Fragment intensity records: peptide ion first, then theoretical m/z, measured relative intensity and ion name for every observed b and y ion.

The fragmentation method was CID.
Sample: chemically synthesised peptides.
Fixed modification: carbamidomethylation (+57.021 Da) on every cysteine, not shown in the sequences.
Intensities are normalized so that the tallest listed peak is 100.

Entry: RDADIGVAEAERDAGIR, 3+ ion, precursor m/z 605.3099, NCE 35
(175.12; 5) "y1"
(229.60; 1) "b4(2+)"
(272.14; 8) "b2"
(286.15; 1) "b5(2+)"
(288.20; 1) "y2"
(314.66; 2) "b6(2+)"
(343.17; 1) "b3"
(344.20; 16) "y6(2+)"
(345.22; 2) "y3"
(364.19; 2) "b7(2+)"
(408.72; 1) "y7(2+)"
(416.26; 81) "y4"
(444.24; 33) "y8(2+)"
(458.20; 48) "b4"
(464.23; 1) "b9(2+)"
(508.76; 1) "y9(2+)"
(531.29; 9) "y5"
(544.28; 4) "y10(2+)"
(564.27; 1) "b11(2+)"
(571.28; 5) "b5"
(593.81; 7) "y11(2+)"
(622.32; 3) "y12(2+)"
(628.30; 12) "b6"
(642.32; 6) "b12(2+)"
(678.87; 100) "y13(2+)"
(687.39; 2) "y6"
(699.83; 94) "b13(2+)"
(727.37; 16) "b7"
(735.35; 5) "b14(2+)"
(736.38; 5) "y14(2+)"
(763.86; 20) "b15(2+)"
(771.90; 27) "y15(2+)"
(798.41; 11) "b8"
(816.43; 1) "y7"
(820.41; 38) "b16(2+)"
(829.41; 27) "y16(2+)"
(887.47; 1) "y8"
(927.45; 17) "b9"
(998.49; 2) "b10"
(1016.51; 1) "y9"
(1087.55; 1) "y10"
(1127.53; 9) "b11"
(1243.64; 1) "y12"

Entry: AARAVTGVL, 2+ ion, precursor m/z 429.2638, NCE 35
(132.10; 11) "y1"
(143.08; 1) "b2"
(231.17; 2) "y2"
(285.67; 1) "b6(2+)"
(288.19; 3) "y3"
(299.18; 1) "b3"
(314.18; 3) "b7(2+)"
(358.23; 1) "y7(2+)"
(363.72; 100) "b8(2+)"
(370.22; 1) "b4"
(389.24; 8) "y4"
(393.75; 1) "y8(2+)"
(469.29; 11) "b5"
(488.31; 1) "y5"
(559.34; 1) "y6"
(570.34; 8) "b6"
(627.36; 10) "b7"
(715.45; 1) "y7"
(726.43; 64) "b8"

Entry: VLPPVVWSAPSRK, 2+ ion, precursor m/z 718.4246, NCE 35
(213.16; 1) "b2"
(303.21; 1) "y2"
(310.21; 1) "b3"
(323.19; 1) "y6(2+)"
(390.25; 1) "y3"
(407.27; 1) "b4"
(416.23; 1) "y7(2+)"
(465.76; 1) "y8(2+)"
(487.30; 2) "y4"
(506.33; 1) "b5"
(515.30; 1) "y9(2+)"
(558.34; 1) "y5"
(563.82; 1) "y10(2+)"
(605.40; 1) "b6"
(612.35; 100) "y11(2+)"
(645.37; 2) "y6"
(645.37; 2) "b12(2+)"
(668.89; 1) "y12(2+)"
(791.48; 1) "b7"
(831.45; 2) "y7"
(878.51; 1) "b8"
(930.52; 1) "y8"
(949.55; 1) "b9"
(1029.58; 1) "y9"
(1046.60; 1) "b10"
(1126.64; 2) "y10"
(1133.64; 1) "b11"
(1223.69; 3) "y11"
(1289.74; 1) "b12"

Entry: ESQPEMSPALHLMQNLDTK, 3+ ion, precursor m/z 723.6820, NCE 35
(217.08; 1) "b2"
(248.16; 1) "y2"
(345.14; 3) "b3"
(363.19; 1) "y3"
(425.21; 1) "y7(2+)"
(442.19; 1) "b4"
(476.27; 1) "y4"
(550.28; 1) "y9(2+)"
(571.24; 1) "b5"
(590.31; 1) "y5"
(604.27; 2) "b11(2+)"
(606.82; 1) "y10(2+)"
(642.34; 2) "y11(2+)"
(660.82; 2) "b12(2+)"
(690.87; 15) "y12(2+)"
(702.28; 2) "b6"
(718.37; 1) "y6"
(734.38; 18) "y13(2+)"
(789.31; 2) "b7"
(790.37; 1) "b14(2+)"
(799.91; 11) "y14(2+)"
(847.39; 1) "b15(2+)"
(849.41; 3) "y7"
(864.43; 7) "y15(2+)"
(903.93; 3) "b16(2+)"
(912.95; 100) "y16(2+)"
(957.40; 2) "b9"
(961.44; 2) "b17(2+)"
(962.50; 2) "y8"
(976.98; 1) "y17(2+)"
(1011.97; 2) "b18(2+)"
(1070.48; 1) "b10"
(1099.56; 1) "y9"
(1212.64; 1) "y10"
(1283.68; 1) "y11"
(1320.63; 1) "b12"
(1380.73; 1) "y12"
(1451.67; 1) "b13"
(1467.76; 1) "y13"
(1579.72; 1) "b14"

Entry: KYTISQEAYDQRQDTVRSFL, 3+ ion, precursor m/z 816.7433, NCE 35
(279.17; 1) "y2"
(292.17; 4) "b2"
(297.17; 1) "b5(2+)"
(311.19; 1) "y5(2+)"
(361.20; 1) "b6(2+)"
(361.71; 1) "y6(2+)"
(366.20; 1) "y3"
(393.21; 1) "b3"
(461.24; 1) "b8(2+)"
(483.26; 1) "y8(2+)"
(506.30; 3) "b4"
(522.30; 1) "y4"
(561.31; 2) "y9(2+)"
(593.33; 1) "b5"
(600.28; 1) "b10(2+)"
(621.37; 1) "y5"
(625.34; 100) "y10(2+)"
(664.31; 1) "b11(2+)"
(682.85; 3) "y11(2+)"
(721.39; 3) "b6"
(722.42; 20) "y6"
(742.36; 8) "b12(2+)"
(764.38; 9) "y12(2+)"
(799.90; 24) "y13(2+)"
(806.39; 4) "b13(2+)"
(837.45; 2) "y7"
(850.43; 2) "b7"
(863.91; 19) "b14(2+)"
(864.42; 19) "y14(2+)"
(914.43; 1) "b15(2+)"
(921.47; 3) "b8"
(928.45; 9) "y15(2+)"
(963.96; 3) "b16(2+)"
(965.51; 2) "y8"
(971.97; 43) "y16(2+)"
(1028.51; 31) "y17(2+)"
(1079.03; 79) "y18(2+)"
(1084.53; 4) "b9"
(1085.53; 3) "b18(2+)"
(1121.61; 1) "y9"
(1160.56; 88) "y19(2+)"
(1199.56; 27) "b10"
(1249.66; 6) "y10"
(1327.62; 1) "b11"
(1364.69; 1) "y11"
(1598.79; 1) "y13"

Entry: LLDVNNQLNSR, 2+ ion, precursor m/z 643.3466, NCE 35
(227.18; 13) "b2"
(262.15; 16) "y2"
(342.20; 38) "b3"
(366.19; 1) "y6(2+)"
(376.19; 38) "y3"
(423.21; 7) "y7(2+)"
(441.27; 14) "b4"
(472.75; 4) "y8(2+)"
(489.28; 43) "y4"
(530.26; 25) "y9(2+)"
(555.31; 12) "b5"
(586.80; 9) "y10(2+)"
(617.34; 33) "y5"
(669.36; 6) "b6"
(731.38; 39) "y6"
(797.42; 11) "b7"
(845.42; 100) "y7"
(910.50; 12) "b8"
(944.49; 27) "y8"
(1024.54; 9) "b9"
(1059.52; 73) "y9"
(1111.57; 3) "b10"
(1172.60; 1) "y10"

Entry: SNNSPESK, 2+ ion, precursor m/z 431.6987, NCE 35
(147.11; 12) "y1"
(202.08; 11) "b2"
(234.14; 24) "y2"
(274.14; 10) "y5(2+)"
(316.13; 37) "b3"
(331.16; 14) "y6(2+)"
(388.18; 53) "y7(2+)"
(403.16; 100) "b4"
(460.24; 35) "y4"
(500.21; 20) "b5"
(547.27; 15) "y5"
(629.25; 9) "b6"
(661.32; 30) "y6"
(716.28; 13) "b7"

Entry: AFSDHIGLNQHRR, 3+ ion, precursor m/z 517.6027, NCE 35
(175.12; 1) "y1"
(219.11; 5) "b2"
(306.14; 1) "b3"
(331.22; 1) "y2"
(355.69; 1) "y5(2+)"
(364.67; 1) "b7(2+)"
(412.24; 2) "y6(2+)"
(421.17; 1) "b4"
(421.21; 1) "b8(2+)"
(440.75; 9) "y7(2+)"
(468.28; 1) "y3"
(478.24; 1) "b9(2+)"
(497.29; 28) "y8(2+)"
(558.23; 2) "b5"
(565.82; 22) "y9(2+)"
(610.79; 1) "b11(2+)"
(623.33; 13) "y10(2+)"
(666.85; 100) "y11(2+)"
(671.31; 3) "b6"
(688.84; 3) "b12(2+)"
(710.38; 1) "y5"
(728.34; 1) "b7"
(740.38; 5) "y12(2+)"
(823.46; 1) "y6"
(841.42; 1) "b8"
(880.49; 1) "y7"
(955.46; 1) "b9"

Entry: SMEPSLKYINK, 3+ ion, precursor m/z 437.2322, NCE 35
(131.08; 1) "y2(2+)"
(147.11; 1) "y1"
(219.08; 19) "b2"
(261.16; 1) "y2"
(269.16; 1) "y4(2+)"
(333.20; 1) "y5(2+)"
(348.12; 5) "b3"
(374.24; 1) "y3"
(389.74; 1) "y6(2+)"
(481.79; 48) "y8(2+)"
(525.27; 1) "b9(2+)"
(532.21; 1) "b5"
(537.30; 63) "y4"
(546.31; 100) "y9(2+)"
(582.29; 1) "b10(2+)"
(611.83; 22) "y10(2+)"
(645.29; 1) "b6"
(665.40; 1) "y5"
(773.39; 1) "b7"
(778.48; 1) "y6"
(865.51; 1) "y7"
(936.45; 1) "b8"
(962.57; 1) "y8"
(1049.53; 1) "b9"

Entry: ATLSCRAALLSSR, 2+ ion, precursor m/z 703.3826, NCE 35
(262.15; 16) "y2"
(286.18; 3) "b3"
(345.17; 2) "b6(2+)"
(349.18; 14) "y3"
(359.22; 5) "y7(2+)"
(373.21; 8) "b4"
(416.21; 8) "b8(2+)"
(437.27; 3) "y8(2+)"
(462.27; 31) "y4"
(472.75; 12) "b9(2+)"
(517.28; 30) "y9(2+)"
(529.29; 13) "b10(2+)"
(533.24; 2) "b5"
(560.80; 6) "y10(2+)"
(575.35; 100) "y5"
(616.33; 27) "b12(2+)"
(617.34; 24) "y11(2+)"
(646.39; 45) "y6"
(689.34; 38) "b6"
(717.43; 37) "y7"
(760.38; 4) "b7"
(831.41; 18) "b8"
(873.53; 4) "y8"
(944.50; 34) "b9"
(1033.56; 4) "y9"
(1057.58; 35) "b10"
(1120.59; 5) "y10"
(1144.61; 54) "b11"
(1231.65; 12) "b12"
(1233.67; 4) "y11"

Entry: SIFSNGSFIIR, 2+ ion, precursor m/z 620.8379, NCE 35
(175.12; 1) "y1"
(201.12; 7) "b2"
(288.20; 13) "y2"
(318.20; 1) "y5(2+)"
(348.19; 8) "b3"
(401.29; 25) "y3"
(403.73; 1) "y7(2+)"
(435.22; 5) "b4"
(447.25; 1) "y8(2+)"
(520.78; 100) "y9(2+)"
(548.36; 19) "y4"
(549.27; 8) "b5"
(577.32; 3) "y10(2+)"
(606.29; 4) "b6"
(635.39; 9) "y5"
(692.41; 24) "y6"
(693.32; 9) "b7"
(806.45; 23) "y7"
(840.39; 5) "b8"
(893.48; 39) "y8"
(953.47; 6) "b9"
(1040.55; 47) "y9"
(1066.56; 9) "b10"

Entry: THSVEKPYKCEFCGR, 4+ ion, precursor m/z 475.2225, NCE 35
(163.58; 1) "b3(2+)"
(175.12; 1) "y1"
(196.59; 1) "y3(2+)"
(213.11; 1) "b4(2+)"
(228.12; 1) "b6(3+)"
(232.14; 2) "y2"
(239.11; 12) "b2"
(260.47; 1) "b7(3+)"
(270.12; 1) "y4(2+)"
(314.83; 1) "b8(3+)"
(326.15; 2) "b3"
(341.68; 1) "b6(2+)"
(357.53; 1) "b9(3+)"
(392.17; 9) "y3"
(406.18; 17) "y9(3+)"
(410.87; 1) "b10(3+)"
(414.66; 3) "y6(2+)"
(425.21; 2) "b4"
(448.88; 5) "y10(3+)"
(453.88; 3) "b11(3+)"
(478.71; 1) "y7(2+)"
(491.89; 1) "y11(3+)"
(502.91; 3) "b12(3+)"
(524.91; 7) "y12(3+)"
(539.24; 6) "y4"
(554.26; 100) "b5"
(556.25; 2) "b13(3+)"
(560.24; 6) "y8(2+)"
(575.26; 1) "b14(3+)"
(608.77; 60) "y9(2+)"
(615.80; 4) "b10(2+)"
(668.28; 2) "y5"
(672.81; 4) "y10(2+)"
(680.32; 1) "b11(2+)"
(682.35; 3) "b6"
(737.33; 6) "y11(2+)"
(753.86; 1) "b12(2+)"
(779.40; 1) "b7"
(828.31; 4) "y6"
(830.38; 1) "y13(2+)"
(942.47; 1) "b8"
(956.41; 1) "y7"
(1070.56; 1) "b9"
(1119.47; 1) "y8"
(1216.52; 1) "y9"

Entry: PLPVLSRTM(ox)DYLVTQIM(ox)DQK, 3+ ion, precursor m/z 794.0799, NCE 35
(269.12; 1) "y4(2+)"
(275.17; 6) "y2"
(308.20; 3) "b3"
(382.24; 4) "b7(2+)"
(390.20; 20) "y3"
(407.27; 7) "b4"
(440.22; 12) "y7(2+)"
(489.75; 20) "y8(2+)"
(520.35; 20) "b5"
(537.23; 26) "y4"
(546.29; 5) "y9(2+)"
(607.38; 30) "b6"
(627.82; 13) "y10(2+)"
(645.33; 34) "b11(2+)"
(650.32; 35) "y5"
(701.87; 100) "b12(2+)"
(751.41; 75) "b13(2+)"
(758.85; 35) "y12(2+)"
(763.48; 34) "b7"
(778.38; 45) "y6"
(809.38; 8) "y13(2+)"
(864.53; 18) "b8"
(865.96; 33) "b15(2+)"
(879.42; 52) "y7"
(887.43; 56) "y14(2+)"
(922.50; 49) "b16(2+)"
(930.95; 23) "y15(2+)"
(978.49; 46) "y8"
(987.49; 30) "y16(2+)"
(996.02; 37) "b17(2+)"
(1011.57; 16) "b9"
(1037.02; 11) "y17(2+)"
(1091.58; 28) "y9"
(1117.56; 45) "b19(2+)"
(1126.59; 22) "b10"
(1142.09; 5) "y19(2+)"
(1254.64; 3) "y10"
(1289.66; 6) "b11"
(1369.67; 4) "y11"
(1402.74; 8) "b12"
(1501.81; 6) "b13"
(1730.91; 1) "b15"